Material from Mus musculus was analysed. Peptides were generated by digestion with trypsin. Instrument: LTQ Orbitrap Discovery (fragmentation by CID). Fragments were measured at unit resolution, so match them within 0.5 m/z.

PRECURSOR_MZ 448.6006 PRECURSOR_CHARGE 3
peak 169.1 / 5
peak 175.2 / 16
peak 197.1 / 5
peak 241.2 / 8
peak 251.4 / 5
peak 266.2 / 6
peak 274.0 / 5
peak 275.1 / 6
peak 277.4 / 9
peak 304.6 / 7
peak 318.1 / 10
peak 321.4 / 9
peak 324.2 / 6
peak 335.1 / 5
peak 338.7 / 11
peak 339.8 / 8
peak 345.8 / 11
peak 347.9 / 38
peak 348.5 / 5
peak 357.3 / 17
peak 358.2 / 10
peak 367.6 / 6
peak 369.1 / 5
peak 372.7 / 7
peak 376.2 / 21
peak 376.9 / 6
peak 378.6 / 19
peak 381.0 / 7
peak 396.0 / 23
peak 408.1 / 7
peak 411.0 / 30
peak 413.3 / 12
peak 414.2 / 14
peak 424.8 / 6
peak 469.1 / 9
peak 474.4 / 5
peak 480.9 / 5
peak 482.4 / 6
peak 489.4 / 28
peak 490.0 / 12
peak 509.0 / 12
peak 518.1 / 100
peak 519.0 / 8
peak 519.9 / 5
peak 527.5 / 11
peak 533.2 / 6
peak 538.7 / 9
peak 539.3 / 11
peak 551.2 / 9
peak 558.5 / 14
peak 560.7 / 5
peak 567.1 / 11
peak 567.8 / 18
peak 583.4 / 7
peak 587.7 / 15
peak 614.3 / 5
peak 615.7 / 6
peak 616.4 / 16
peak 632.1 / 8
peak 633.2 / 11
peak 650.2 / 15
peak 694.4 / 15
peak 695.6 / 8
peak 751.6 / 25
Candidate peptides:
  (+57.02)-LPVPSVPATIHR | 60%
  LPVPSVPATIH(+57.02)R | 25%
These differ only in where the modification sits.
Taxon: Mus musculus
Measured neutral mass: 1342.780 Da
What each peak is for the first candidate: y6++ at 347.9; y9++ at 489.4; y1 at 175.2; y11++ at 587.7; y6 at 694.4; b5 at 551.2; y6 iso1 at 695.6